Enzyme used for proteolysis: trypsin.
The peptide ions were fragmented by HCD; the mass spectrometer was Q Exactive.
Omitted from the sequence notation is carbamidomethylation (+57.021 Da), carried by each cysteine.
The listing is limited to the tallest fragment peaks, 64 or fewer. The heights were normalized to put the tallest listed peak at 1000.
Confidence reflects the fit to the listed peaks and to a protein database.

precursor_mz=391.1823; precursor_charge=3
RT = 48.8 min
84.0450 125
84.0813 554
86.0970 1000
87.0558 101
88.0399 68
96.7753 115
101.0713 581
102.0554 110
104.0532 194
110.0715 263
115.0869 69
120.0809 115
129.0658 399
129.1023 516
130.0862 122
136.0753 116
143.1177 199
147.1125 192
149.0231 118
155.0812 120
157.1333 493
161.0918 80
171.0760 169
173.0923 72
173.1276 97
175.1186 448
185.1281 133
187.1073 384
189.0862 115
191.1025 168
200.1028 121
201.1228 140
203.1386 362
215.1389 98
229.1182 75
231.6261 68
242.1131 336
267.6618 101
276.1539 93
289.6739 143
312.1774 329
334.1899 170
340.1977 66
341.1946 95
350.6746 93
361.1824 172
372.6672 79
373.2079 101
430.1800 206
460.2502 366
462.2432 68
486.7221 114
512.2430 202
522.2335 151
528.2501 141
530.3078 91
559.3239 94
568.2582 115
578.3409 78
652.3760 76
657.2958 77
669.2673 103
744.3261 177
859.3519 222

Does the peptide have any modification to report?
No reportable modification.

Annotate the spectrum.
175.1186 is y1 +R, 312.1774 is y2 +H, 528.2501 is y4 +TD, 657.2958 is y5 +E, 744.3261 is y6 +S, 372.6672 is y6++, 859.3519 is y7 +D, 430.1800 is y7++, 486.7221 is y8++ +L, 129.0658 is b2 +GA, 200.1028 is b3 +A, 101.0713 is a2, 84.0450 is imm E-H2O, 86.0970 is imm L/I, 88.0399 is imm D, 102.0554 is imm E, 110.0715 is imm H

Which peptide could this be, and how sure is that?
1) GAALDSETDHR - 99%

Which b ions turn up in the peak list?
b2 and b3.

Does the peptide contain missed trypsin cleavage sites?
Missed sites: 0.

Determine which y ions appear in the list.
y1, y2, y4, y5, y6, y7 and y8.